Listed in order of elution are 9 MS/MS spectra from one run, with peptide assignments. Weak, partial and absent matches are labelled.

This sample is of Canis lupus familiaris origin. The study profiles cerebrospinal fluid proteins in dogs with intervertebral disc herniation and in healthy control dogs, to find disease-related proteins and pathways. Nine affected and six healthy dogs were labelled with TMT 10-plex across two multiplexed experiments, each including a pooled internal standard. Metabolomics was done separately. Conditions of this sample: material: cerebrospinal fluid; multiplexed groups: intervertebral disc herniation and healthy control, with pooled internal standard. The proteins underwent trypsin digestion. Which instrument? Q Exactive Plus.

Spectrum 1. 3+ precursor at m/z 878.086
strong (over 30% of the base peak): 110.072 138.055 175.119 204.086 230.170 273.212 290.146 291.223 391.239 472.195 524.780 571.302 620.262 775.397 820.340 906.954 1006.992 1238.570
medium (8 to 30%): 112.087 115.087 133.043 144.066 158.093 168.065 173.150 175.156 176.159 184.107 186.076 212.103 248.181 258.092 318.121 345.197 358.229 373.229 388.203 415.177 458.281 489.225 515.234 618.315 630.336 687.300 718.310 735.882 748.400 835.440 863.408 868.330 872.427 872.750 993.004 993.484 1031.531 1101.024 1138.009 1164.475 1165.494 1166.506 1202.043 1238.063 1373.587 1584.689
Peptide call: [+229.1629]-GASTTTSGRPNPGGVQDAEMGPC[+57.0215]R
Assignment confidence: 90%
What each peak is: 112.087 -> immonium R-NH3; 133.043 -> immonium C(cam); 158.093 -> y1-NH3; 175.119 -> y1; 212.103 -> int(PGG); 230.170 -> intact tag; 318.121 -> y2-NH3; 358.229 -> b2; 415.177 -> y3-NH3; 472.195 -> y4-NH3; 489.225 -> y4; 524.780 -> b9(2+); 620.262 -> y5; 630.336 -> b11(2+); 687.300 -> y13(2+); 735.882 -> b14(2+); 748.400 -> b6; 820.340 -> y7; 835.440 -> b7; 906.954 -> b17(2+); 1006.992 -> b19(2+); 1031.531 -> b9-NH3; 1101.024 -> b21(2+); 1138.009 -> y22(2+); 1373.587 -> y13; 1584.689 -> y15

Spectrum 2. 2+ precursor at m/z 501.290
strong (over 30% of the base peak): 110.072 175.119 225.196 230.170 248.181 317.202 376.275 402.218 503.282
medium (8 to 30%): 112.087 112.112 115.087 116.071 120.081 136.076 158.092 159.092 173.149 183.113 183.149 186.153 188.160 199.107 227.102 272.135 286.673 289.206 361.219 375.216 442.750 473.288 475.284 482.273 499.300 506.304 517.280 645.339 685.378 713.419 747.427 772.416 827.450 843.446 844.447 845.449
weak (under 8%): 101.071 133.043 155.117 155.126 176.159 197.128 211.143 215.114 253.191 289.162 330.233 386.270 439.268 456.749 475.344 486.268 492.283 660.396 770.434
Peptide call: [+229.1629]-SWPLGGR
Assignment confidence: 95%
What each peak is: 112.087 -> immonium R-NH3; 158.092 -> y1-NH3; 159.092 -> immonium W; 175.119 -> y1; 215.114 -> y2-NH3; 230.170 -> intact tag; 272.135 -> y3-NH3; 289.162 -> y3; 289.206 -> a1; 317.202 -> b1; 475.284 -> a2; 482.273 -> y5-NH3; 492.283 -> precursor-H2O(2+); 499.300 -> y5; 503.282 -> b2; 685.378 -> y6; 713.419 -> b4; 770.434 -> b5

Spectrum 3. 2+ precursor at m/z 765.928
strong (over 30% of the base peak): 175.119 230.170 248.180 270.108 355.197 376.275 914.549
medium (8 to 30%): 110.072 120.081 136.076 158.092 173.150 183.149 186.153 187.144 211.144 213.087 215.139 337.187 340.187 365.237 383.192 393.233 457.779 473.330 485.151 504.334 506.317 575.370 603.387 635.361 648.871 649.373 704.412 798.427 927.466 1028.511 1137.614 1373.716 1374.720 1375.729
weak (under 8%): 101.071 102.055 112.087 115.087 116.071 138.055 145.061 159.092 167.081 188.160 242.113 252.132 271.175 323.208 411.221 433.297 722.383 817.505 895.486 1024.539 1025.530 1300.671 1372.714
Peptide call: [+229.1629]-YIEYETLTLR via the M+1 peak
Assignment confidence: 99%
What each peak is: 102.055 -> immonium E; 112.087 -> immonium R-NH3; 136.076 -> immonium Y; 158.092 -> y1-NH3; 175.119 -> y1; 230.170 -> intact tag; 271.175 -> y2-NH3; 365.237 -> a1; 393.233 -> b1; 506.317 -> b2; 603.387 -> y5; 635.361 -> b3; 798.427 -> b4; 895.486 -> y7; 927.466 -> b5; 1024.539 -> y8; 1028.511 -> b6; 1137.614 -> y9

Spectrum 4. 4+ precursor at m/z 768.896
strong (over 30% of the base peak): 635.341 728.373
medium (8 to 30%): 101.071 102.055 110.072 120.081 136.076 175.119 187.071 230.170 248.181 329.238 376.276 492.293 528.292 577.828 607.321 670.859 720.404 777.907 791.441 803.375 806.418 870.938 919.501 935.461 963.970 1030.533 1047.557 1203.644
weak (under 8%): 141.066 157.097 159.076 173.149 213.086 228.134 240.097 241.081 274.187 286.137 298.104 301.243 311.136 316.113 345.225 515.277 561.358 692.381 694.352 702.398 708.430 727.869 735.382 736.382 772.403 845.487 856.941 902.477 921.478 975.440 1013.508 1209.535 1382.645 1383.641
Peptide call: [+229.1629]-GSRP[+15.9949]GAVGGAVDADVGEEGVQQALDFAVR
Assignment confidence: 65%
Runners-up: anything else (confidence 35%)
What each peak is: 101.071 -> immonium Q; 102.055 -> immonium E; 120.081 -> immonium F; 157.097 -> int(VG); 159.076 -> int(DA-CO); 175.119 -> y1; 187.071 -> int(DA); 228.134 -> int(VQ); 230.170 -> intact tag; 274.187 -> y2; 286.137 -> int(AVD); 298.104 -> int(GEE-H2O); 316.113 -> int(GEE); 345.225 -> y3; 492.293 -> y4; 515.277 -> y9-H2O(2+); 528.292 -> b10(2+); 577.828 -> b11(2+); 607.321 -> y5; 635.341 -> b12(2+); 670.859 -> b13(2+); 702.398 -> y6-H2O; 720.404 -> y6; 728.373 -> b14(2+); 777.907 -> b15(2+); 791.441 -> y7; 806.418 -> b16(2+); 870.938 -> b17(2+); 902.477 -> y8-NH3; 919.501 -> y8; 935.461 -> b18(2+); 963.970 -> b19(2+); 1013.508 -> b20(2+); 1030.533 -> y9-NH3; 1047.557 -> y9; 1203.644 -> y11

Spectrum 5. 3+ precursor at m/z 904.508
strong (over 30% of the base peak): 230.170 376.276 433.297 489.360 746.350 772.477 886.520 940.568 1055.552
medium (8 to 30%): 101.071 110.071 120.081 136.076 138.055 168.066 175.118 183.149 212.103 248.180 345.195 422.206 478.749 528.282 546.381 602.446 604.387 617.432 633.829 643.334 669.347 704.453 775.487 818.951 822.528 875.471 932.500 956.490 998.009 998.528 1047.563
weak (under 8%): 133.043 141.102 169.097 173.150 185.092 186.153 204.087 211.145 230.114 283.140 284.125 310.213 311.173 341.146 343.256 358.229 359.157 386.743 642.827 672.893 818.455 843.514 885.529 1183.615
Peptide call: [+229.1629]-N[+0.9840]GESQPLVQTAVTTIPAPADLK[+229.1629] via the M+2 peak
Assignment confidence: 55%
Runners-up: anything else (confidence 45%)
What each peak is: 101.071 -> immonium Q; 230.170 -> intact tag; 284.125 -> int(PAD); 310.213 -> int(PLV); 345.195 -> b1; 376.276 -> y1; 386.743 -> y5(2+); 489.360 -> y2; 604.387 -> y3; 746.350 -> b5; 772.477 -> y5; 843.514 -> y6; 940.568 -> y7; 956.490 -> b7; 1055.552 -> b8; 1183.615 -> b9

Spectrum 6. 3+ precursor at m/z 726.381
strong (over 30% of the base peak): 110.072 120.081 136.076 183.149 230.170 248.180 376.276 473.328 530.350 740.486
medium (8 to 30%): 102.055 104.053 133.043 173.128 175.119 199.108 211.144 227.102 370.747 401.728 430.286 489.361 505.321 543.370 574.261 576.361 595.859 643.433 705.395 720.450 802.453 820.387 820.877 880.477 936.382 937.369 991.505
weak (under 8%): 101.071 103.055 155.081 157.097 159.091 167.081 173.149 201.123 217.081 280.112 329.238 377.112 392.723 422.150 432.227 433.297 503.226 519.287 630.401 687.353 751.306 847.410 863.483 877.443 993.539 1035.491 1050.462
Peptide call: TDC[+57.0215]FNLPSFGNAIPIGPK[+229.1629]
Assignment confidence: 90%
What each peak is: 120.081 -> immonium F; 133.043 -> immonium C(cam); 217.081 -> b2; 230.170 -> intact tag; 370.747 -> y5(2+); 376.276 -> y1; 377.112 -> b3; 422.150 -> int(C[+57.0215]FN); 473.328 -> y2; 503.226 -> int(PSFGN); 530.350 -> y3; 574.261 -> int(PSFGNA); 643.433 -> y4; 740.486 -> y5; 751.306 -> b6

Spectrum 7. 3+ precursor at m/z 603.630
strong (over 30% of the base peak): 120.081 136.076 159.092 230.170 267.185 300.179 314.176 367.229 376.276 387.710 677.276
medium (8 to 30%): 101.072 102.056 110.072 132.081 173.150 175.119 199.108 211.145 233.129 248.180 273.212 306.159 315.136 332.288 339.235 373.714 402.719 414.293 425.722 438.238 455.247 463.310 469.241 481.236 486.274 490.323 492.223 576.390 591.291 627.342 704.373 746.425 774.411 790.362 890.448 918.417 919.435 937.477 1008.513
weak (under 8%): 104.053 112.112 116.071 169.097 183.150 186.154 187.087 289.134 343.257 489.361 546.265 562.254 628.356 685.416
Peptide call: [+229.1629]-C[+57.0215]GDDLQWLVGEMR via the M+1 peak
Assignment confidence: 99%
What each peak is: 101.072 -> immonium Q; 102.056 -> immonium E; 104.053 -> immonium M; 159.092 -> immonium W; 175.119 -> y1; 230.170 -> intact tag; 289.134 -> y2-NH3; 306.159 -> y2; 492.223 -> y4; 562.254 -> b3; 591.291 -> y5; 677.276 -> b4; 704.373 -> y6; 790.362 -> b5; 890.448 -> y7; 918.417 -> b6

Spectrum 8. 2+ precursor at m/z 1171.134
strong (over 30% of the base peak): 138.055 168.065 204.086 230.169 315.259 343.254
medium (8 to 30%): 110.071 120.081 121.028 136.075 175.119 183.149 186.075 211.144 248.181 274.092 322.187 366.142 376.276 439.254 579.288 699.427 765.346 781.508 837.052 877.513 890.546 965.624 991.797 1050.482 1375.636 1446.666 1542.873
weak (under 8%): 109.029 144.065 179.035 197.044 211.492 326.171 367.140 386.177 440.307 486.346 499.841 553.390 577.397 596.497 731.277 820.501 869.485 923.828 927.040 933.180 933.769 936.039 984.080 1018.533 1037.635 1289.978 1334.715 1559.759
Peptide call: [+229.1629]-LPILDIAPLDIGDADQEFR via the M+1 peak
Assignment confidence: 99%
What each peak is: 120.081 -> immonium F; 175.119 -> y1; 230.169 -> intact tag; 315.259 -> a1; 322.187 -> y2; 326.171 -> int(PLD); 343.254 -> b1; 439.254 -> int(PILD); 440.307 -> b2; 553.390 -> b3; 579.288 -> y4; 765.346 -> y6; 781.508 -> b5; 965.624 -> b7; 1050.482 -> y9; 1375.636 -> y12; 1559.759 -> y14

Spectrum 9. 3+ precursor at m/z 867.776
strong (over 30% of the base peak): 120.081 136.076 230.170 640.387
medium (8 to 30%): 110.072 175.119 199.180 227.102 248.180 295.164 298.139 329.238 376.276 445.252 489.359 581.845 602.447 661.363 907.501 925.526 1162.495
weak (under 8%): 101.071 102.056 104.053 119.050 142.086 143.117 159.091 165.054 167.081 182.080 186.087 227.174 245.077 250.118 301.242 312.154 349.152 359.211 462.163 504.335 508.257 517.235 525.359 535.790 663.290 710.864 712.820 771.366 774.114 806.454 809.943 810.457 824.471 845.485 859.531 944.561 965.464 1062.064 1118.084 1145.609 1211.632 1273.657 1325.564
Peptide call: [+229.1629]-EPAEDFDEYVM[+15.9949]AVEQIIK[+229.1629] via the M+1 peak
Assignment confidence: 80%
Runners-up: anything else (confidence 20%)
What each peak is: 101.071 -> immonium Q; 102.056 -> immonium E; 104.053 -> immonium M; 120.081 -> immonium F; 136.076 -> immonium Y; 230.170 -> intact tag; 298.139 -> int(PAE); 359.211 -> b1; 376.276 -> y1; 489.359 -> y2; 602.447 -> y3; 771.366 -> b5; 859.531 -> y5; 1162.495 -> b8; 1325.564 -> b9